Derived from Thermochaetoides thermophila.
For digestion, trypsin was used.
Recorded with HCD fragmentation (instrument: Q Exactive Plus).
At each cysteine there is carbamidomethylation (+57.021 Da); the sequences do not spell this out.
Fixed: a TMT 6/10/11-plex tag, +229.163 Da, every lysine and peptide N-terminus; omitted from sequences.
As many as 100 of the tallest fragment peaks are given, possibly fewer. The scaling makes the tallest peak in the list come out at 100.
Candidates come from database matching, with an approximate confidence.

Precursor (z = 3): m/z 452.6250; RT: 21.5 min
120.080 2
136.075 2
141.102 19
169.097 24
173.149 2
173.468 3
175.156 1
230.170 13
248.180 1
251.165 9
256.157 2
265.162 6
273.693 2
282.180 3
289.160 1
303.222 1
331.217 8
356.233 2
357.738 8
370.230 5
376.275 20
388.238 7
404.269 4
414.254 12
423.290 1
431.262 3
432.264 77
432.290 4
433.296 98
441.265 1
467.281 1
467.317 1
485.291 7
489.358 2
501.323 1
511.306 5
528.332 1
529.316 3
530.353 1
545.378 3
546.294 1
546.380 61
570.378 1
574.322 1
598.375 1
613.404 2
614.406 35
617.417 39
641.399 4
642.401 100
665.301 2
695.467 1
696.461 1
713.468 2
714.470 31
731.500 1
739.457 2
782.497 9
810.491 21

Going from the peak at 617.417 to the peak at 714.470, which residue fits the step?
Here the gap is 97.053, a match for proline (P) with its residue mass of 97.053.

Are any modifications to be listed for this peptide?
No, none to report.

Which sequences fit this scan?
  TTPLPALGK - 99%

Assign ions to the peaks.
642.40 [b4], 433.30 [y2], 432.26 [b2], 546.38 [y3], 617.42 [y4], 614.41 [a4], 714.47 [y5], 169.10 [PA internal], 810.49 [b6], 376.28 [y1], 141.10 [PA-CO internal], 230.17 [tag ion], 414.25 [b2-H2O], 782.50 [a6], 331.22 [b1], 357.74 [y5++], 511.31 [b3-H2O], 404.27 [a2], 282.18 [LPA internal], 529.32 [b3], 739.46 [b5], 273.69 [y3++], 501.32 [a3], 303.22 [a1]

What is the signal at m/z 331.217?
mz=331.217; ion=b1; description=the first residue (T), charge 1+

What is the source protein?
Porphobilinogen deaminase (CTHT_0027800, G0S786, Chaetomium thermophilum), residues 53 to 61.

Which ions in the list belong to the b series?
b1, b2, b3, b4, b5 and b6.